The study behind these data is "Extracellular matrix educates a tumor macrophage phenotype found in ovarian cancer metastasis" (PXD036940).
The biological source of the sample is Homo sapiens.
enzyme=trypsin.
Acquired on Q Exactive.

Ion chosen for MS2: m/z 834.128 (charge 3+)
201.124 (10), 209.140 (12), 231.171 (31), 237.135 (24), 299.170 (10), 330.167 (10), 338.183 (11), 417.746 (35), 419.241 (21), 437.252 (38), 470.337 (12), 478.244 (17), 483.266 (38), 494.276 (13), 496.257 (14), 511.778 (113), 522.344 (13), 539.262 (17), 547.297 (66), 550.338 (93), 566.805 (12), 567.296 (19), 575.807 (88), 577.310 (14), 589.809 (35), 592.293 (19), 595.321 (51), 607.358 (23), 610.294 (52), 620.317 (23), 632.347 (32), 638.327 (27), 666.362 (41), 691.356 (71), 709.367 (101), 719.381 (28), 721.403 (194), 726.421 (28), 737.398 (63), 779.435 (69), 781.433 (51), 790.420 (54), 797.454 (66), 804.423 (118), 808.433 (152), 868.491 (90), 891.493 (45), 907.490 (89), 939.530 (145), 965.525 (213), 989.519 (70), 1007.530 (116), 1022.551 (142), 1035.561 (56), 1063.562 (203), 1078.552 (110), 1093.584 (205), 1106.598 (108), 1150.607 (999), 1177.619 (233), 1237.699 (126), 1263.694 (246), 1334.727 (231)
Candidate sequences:
#1 HVTVIGGGLMGAGIAQVAAATGHTVVL [0.99]
PTMs: none; Elemental formula: C110H186N32O32S; Theoretical neutral mass: 2499.3632 Da; Explained intensity: 66%; Cleavages seen: 19 of 26; Termini: one end was not made by the enzyme; Residues whose order the peaks leave open: H1-V2, Q16-V17, T21-H23, T24-V25, V26-L27
Fragment ions: 231.171 [y2] | 726.421 [y7] | 797.454 [y8] | 868.491 [y9] | 939.530 [y10] | 1237.699 [y13] | 237.135 [b2] | 338.183 [b3] | 437.252 [b4] | 550.338 [b5] | 607.358 [b6] | 721.403 [b8] | 417.746 [b9++] | 965.525 [b10] | 483.266 [b10++] | 1022.551 [b11] | 511.778 [b11++] | 1093.584 [b12] | 547.297 [b12++] | 1150.607 [b13] | 575.807 [b13++] | 1263.694 [b14] | 632.347 [b14++] | 1334.727 [b15] | 781.433 [b17++] | 1035.561 [b23++] | 419.241 [b4-H2O] | 566.805 [b13-H2O++] | 808.433 [b18-NH3++] | 209.140 [a2] | 522.344 [a5] | 201.124 [internal-VT] | 299.170 [internal-AQV]